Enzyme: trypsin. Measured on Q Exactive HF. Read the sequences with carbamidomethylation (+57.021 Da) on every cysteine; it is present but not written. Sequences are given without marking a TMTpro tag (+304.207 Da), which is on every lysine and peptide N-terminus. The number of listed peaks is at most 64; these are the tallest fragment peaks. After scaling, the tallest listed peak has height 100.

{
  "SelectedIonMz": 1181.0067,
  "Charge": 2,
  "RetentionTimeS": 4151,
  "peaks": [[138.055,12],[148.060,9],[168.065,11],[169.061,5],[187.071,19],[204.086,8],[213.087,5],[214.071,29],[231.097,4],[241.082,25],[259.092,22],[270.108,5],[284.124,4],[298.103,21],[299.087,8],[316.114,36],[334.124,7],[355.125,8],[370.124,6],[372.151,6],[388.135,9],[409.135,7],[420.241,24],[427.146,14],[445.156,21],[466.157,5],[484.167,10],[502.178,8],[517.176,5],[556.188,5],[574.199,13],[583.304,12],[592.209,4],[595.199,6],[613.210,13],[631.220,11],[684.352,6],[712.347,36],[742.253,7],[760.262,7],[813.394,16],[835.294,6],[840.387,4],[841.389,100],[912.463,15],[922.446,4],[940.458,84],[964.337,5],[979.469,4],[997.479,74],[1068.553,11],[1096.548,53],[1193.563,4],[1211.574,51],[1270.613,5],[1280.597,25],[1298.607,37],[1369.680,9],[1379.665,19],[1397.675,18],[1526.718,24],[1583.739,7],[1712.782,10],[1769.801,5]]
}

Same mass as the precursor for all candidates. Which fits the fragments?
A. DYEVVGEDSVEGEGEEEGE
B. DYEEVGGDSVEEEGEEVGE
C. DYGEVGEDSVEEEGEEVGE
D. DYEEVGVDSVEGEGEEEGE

Answer: D

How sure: almost certain, 99%
Labelled peaks: 148.060 -> y1, 187.071 -> y2-H2O, 231.097 -> int EE-CO, 241.082 -> int EE-H2O, 259.092 -> int EE, 316.114 -> y3-H2O, 334.124 -> y3, 370.124 -> int EEE-H2O, 388.135 -> int EEE, 420.241 -> b1, 445.156 -> y4-H2O, 574.199 -> y5-H2O, 583.304 -> b2, 592.209 -> y5, 631.220 -> y6-H2O, 684.352 -> a3, 712.347 -> b3, 760.262 -> y7-H2O, 813.394 -> a4, 835.294 -> y8, 841.389 -> b4, 912.463 -> a5, 922.446 -> b5-H2O, 940.458 -> b5, 964.337 -> y9, 979.469 -> b6-H2O, 997.479 -> b6, 1068.553 -> a7, 1096.548 -> b7, 1193.563 -> b8-H2O, 1211.574 -> b8, 1270.613 -> a9, 1280.597 -> b9-H2O, 1298.607 -> b9, 1369.680 -> a10, 1379.665 -> b10-H2O, 1397.675 -> b10, 1526.718 -> b11, 1583.739 -> b12, 1712.782 -> b13, 1769.801 -> b14